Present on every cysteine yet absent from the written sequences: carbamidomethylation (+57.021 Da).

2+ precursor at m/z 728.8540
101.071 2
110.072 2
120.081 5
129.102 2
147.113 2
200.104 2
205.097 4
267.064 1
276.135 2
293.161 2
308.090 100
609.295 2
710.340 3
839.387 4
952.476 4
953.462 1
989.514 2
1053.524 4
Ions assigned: 120.081 = imm. F, 1053.524 = y9, 205.097 = b2, 839.387 = y7, 952.476 = y8, 710.340 = y6, 101.071 = imm. Q, 147.113 = y1, 129.102 = y1-H2O, 989.514 = y9-CH4SO, 609.295 = y5, 276.135 = b3
Match: FGAQTLETSM[Oxidation]EVK (prob. 99%)
Modifications: oxidation on M10; Elemental formula: C62H101N15O23S; Theoretical neutral mass: 1455.6915 Da; Precursor mass error: +1.3 ppm; Share of listed intensity explained: 26%; Cleavages seen: 8 of 12; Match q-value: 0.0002; Species: Ixodes scapularis; Measured neutral mass: 1455.693 Da; Order not fixed by the main ion series: F1-G2, S9-V12

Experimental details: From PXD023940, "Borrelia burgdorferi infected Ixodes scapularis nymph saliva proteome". Recorded for this sample: organism: Ixodes scapularis; material: saliva. Proteins were proteolysed with trypsin. Recorded on Q Exactive.